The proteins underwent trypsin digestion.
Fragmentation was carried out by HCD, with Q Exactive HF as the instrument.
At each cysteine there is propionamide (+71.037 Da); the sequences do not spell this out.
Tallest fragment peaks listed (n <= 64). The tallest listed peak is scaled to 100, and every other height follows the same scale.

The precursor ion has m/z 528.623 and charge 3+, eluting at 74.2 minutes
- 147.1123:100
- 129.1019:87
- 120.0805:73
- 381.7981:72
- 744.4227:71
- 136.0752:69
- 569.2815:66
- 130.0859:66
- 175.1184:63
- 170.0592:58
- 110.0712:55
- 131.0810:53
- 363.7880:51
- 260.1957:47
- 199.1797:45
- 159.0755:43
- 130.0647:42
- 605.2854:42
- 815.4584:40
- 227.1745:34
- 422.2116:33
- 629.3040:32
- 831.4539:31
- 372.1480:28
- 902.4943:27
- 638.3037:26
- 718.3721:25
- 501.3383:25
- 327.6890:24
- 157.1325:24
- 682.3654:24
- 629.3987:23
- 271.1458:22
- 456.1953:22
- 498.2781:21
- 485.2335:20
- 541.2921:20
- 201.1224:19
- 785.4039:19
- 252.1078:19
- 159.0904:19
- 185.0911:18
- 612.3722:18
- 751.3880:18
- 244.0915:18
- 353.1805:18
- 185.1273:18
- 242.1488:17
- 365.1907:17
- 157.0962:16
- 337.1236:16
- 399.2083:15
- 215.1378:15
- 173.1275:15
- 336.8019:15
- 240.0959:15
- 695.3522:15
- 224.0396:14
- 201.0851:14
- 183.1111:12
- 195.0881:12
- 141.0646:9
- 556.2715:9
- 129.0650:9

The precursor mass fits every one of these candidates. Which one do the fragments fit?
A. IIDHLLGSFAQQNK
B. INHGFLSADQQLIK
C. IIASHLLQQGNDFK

B (INHGFLSADQQLIK). The matched b and y ions number 3 for A, 11 for B and 2 for C.

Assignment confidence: secure
Ions assigned: 147.1123 = y1; 129.1019 = y1-H2O; 120.0805 = imm. F; 744.4227 = y6; 569.2815 = b5; 130.0859 = y1-NH3; 110.0712 = imm. H; 260.1957 = y2; 815.4584 = y7; 422.2116 = b4; 372.1480 = internal DQQ; 902.4943 = y8; 501.3383 = y4; 682.3654 = b6; 629.3987 = y5; 456.1953 = internal NHGF; 485.2335 = internal DQQL; 612.3722 = y5-NH3; 751.3880 = b7-H2O; 365.1907 = b3